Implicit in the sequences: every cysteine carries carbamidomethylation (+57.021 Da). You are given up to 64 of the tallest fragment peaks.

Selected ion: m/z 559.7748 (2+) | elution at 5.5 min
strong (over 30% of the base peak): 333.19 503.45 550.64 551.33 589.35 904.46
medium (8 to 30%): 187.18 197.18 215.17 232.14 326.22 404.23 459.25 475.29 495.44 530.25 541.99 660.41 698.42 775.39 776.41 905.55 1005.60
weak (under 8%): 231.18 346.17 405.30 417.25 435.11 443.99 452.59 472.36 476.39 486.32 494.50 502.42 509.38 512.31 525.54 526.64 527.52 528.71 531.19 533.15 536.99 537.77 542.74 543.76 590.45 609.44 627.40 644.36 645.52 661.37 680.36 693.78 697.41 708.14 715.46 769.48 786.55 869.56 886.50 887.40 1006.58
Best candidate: ITEDANAATGR (confidence 99%)
Formula: C44H75N15O19
Calculated monoisotopic mass: 1117.5364 Da
Share of listed intensity explained: 74%
Bonds covered: 9 of 10
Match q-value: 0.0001
Protein: Kinetoplast ribosomal PPR-repeat containing protein 3 (Tb04.3I12.210, Q583F7)
Order taken from the database: G10-R11
Matched peaks:
187.18,a(2)
197.18,b(2)-H2O
215.17,b(2)
232.14,y(2)
326.22,b(3)-H2O
333.19,y(3)
404.23,y(4)
405.30,y(4) iso1
459.25,b(4)
475.29,y(5)
476.39,y(5) iso1
503.45,y(10)^2
512.31,b(5)-H2O
530.25,b(5)
531.19,b(5) iso1
550.64,precursor-H2O^2
589.35,y(6)
590.45,y(6) iso1
644.36,b(6)
645.52,b(6) iso1
660.41,y(7)
661.37,y(7) iso1
697.41,b(7)-H2O
698.42,b(7)-NH3
715.46,b(7)
775.39,y(8)
776.41,y(8) iso1
886.50,y(9)-H2O
904.46,y(9)
905.55,y(9) iso1
1005.60,y(10)
1006.58,y(10) iso1

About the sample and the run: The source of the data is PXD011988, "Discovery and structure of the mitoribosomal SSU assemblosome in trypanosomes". Source species: Trypanosoma brucei brucei TREU927. Sample details: strain: TREU927; material: affinity-purified mitoribosomal small subunit assembly intermediate. Protease used: trypsin. Recorded on LTQ Orbitrap Elite. Fragment m/z values are accurate only to about 0.5.